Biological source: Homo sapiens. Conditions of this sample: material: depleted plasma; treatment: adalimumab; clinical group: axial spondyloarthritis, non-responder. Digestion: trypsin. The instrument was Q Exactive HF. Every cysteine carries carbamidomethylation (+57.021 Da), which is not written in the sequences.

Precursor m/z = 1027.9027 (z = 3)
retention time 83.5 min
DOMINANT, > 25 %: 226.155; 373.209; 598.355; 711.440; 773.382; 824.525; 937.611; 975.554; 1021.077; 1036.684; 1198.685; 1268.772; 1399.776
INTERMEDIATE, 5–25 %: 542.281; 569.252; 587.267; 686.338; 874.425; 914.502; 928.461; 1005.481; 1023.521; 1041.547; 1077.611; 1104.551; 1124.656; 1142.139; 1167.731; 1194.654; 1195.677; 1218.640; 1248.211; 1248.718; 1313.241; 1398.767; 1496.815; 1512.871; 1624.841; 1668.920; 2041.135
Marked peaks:
373.209: y3
598.355: y5
711.440: y6
824.525: y7
937.611: y8
1036.684: y9
1167.731: y10
1268.772: y11
1668.920: y15
2041.135: y18
1021.077: y18^2+
1077.611: y19^2+
1142.139: y20^2+
1198.685: y21^2+
1248.211: y22^2+
587.267: b6
686.338: b7
928.461: b9
1041.547: b10
1023.521: b19^2+
569.252: b6-H2O
226.155: internal PK
1248.718: y22^2+ iso1
Interpretation: VAEGTQ(deam)VLELPFKGDDITMVLILPKPEK (confidence 90%)
Mods: deamidation on Q6
Monoisotopic mass: 3080.6719 Da
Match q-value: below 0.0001
Organism: Homo sapiens
Neutral mass: 3080.686 Da